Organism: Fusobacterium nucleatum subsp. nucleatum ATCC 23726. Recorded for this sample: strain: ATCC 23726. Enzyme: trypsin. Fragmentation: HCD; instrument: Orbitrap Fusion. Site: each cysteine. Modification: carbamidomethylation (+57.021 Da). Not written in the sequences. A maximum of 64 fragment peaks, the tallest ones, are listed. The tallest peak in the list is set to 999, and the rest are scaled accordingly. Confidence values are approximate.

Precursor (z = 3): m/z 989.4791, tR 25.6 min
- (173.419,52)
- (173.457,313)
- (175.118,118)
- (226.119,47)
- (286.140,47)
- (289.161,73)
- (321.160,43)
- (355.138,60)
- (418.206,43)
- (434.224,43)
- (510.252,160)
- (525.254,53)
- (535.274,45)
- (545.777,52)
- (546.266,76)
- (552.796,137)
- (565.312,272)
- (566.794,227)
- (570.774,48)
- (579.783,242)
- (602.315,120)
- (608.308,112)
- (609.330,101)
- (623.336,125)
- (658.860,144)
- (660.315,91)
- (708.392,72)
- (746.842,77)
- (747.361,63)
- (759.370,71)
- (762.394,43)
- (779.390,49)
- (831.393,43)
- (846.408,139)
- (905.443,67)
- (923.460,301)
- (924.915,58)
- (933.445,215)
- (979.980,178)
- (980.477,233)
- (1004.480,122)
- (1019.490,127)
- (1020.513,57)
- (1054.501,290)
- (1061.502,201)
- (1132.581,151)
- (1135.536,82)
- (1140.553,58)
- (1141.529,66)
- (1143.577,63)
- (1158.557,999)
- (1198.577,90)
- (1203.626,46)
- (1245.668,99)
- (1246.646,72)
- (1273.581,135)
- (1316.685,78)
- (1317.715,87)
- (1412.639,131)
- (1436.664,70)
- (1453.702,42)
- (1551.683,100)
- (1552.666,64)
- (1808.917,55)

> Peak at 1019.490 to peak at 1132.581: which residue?
The spacing comes out at 113.091. That corresponds to leucine or isoleucine (L/I), residue mass 113.084.

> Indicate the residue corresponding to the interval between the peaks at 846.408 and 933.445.
A gap of 87.037 fits serine (S), residue mass 87.032.

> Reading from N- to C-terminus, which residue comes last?
R = arginine.

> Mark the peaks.
175.118: y1
289.161: y2
418.206: y3
546.266: y4
660.315: y5
759.370: y6
846.408: y7
933.445: y8
1004.480: y9
1061.502: y10
1158.557: y11
579.783: y11²⁺
1273.581: y12
1436.664: y13
1551.683: y14
608.308: b5
905.443: b8
1019.490: b9
510.252: b9²⁺
1132.581: b10
566.794: b10²⁺
1245.668: b11
623.336: b11²⁺
1316.685: b12
658.860: b12²⁺
708.392: b13²⁺
1808.917: b16
1140.553: y11-H2O
1141.529: y11-NH3
570.774: y11-H2O²⁺
226.119: int PGA
286.140: int AVD

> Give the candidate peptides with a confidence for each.
IKDNHPEANIIAVDYDPGASSVNQENR
Certainty: 99%